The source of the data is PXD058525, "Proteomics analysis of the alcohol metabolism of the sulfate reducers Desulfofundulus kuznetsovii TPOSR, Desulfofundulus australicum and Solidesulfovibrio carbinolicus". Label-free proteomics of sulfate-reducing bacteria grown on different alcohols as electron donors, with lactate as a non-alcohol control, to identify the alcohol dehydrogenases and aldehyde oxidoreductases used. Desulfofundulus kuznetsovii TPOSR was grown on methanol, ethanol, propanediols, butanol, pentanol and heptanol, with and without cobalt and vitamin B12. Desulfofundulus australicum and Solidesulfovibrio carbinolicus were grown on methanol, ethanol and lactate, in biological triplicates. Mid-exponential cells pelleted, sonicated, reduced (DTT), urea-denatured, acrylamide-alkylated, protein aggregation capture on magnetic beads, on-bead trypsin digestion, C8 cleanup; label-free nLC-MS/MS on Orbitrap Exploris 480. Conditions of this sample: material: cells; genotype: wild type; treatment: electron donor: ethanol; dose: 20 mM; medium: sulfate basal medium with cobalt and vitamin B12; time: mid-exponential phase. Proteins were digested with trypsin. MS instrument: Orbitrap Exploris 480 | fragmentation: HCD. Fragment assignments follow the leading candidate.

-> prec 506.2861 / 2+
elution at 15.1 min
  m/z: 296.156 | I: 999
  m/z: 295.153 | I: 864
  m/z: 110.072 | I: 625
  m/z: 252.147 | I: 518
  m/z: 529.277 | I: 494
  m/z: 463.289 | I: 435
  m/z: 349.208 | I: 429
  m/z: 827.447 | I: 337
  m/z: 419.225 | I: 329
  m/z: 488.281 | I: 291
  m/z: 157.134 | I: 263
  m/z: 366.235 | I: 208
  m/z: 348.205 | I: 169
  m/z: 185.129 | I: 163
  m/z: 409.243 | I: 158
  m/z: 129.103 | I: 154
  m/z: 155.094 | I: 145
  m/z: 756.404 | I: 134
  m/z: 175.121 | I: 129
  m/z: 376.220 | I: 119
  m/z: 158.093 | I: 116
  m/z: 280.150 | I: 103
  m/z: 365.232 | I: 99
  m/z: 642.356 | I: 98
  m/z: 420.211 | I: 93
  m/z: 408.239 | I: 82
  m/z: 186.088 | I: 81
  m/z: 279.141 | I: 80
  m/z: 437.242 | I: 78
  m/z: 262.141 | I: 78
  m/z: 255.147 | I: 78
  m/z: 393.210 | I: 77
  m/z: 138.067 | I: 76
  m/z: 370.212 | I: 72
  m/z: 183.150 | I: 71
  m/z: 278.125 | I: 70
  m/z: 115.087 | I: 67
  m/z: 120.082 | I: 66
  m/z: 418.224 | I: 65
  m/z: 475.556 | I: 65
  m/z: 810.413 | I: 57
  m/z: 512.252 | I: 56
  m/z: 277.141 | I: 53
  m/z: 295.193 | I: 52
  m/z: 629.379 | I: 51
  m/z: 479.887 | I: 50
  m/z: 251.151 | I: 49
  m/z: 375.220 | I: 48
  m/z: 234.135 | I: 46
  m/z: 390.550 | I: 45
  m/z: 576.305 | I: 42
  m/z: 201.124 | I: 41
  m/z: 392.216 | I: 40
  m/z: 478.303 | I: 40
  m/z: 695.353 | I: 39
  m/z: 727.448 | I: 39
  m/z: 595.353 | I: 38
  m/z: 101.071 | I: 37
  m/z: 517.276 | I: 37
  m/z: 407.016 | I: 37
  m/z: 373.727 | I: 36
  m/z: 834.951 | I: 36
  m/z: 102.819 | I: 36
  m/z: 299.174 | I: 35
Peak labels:
y4	529.277
y7	827.447
a2	157.134
b2	185.129
y6	756.404
y1	175.121
y1-NH3	158.093
y5	642.356
b4	370.212
y7-NH3	810.413
y4-NH3	512.252
immonium Q	101.071
ID: ALANIPQER, almost certain
PTMs: none
Formula: C43H74N14O14
Calculated mass: 1010.5509 Da
Bond coverage: 5 of 8
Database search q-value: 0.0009
Protein match: histidine kinase (C3Y92_15990, A0A4P6HT87)
Observed mass: 1010.558 Da
Order not shown by the fragments: A1-L2, P6-E8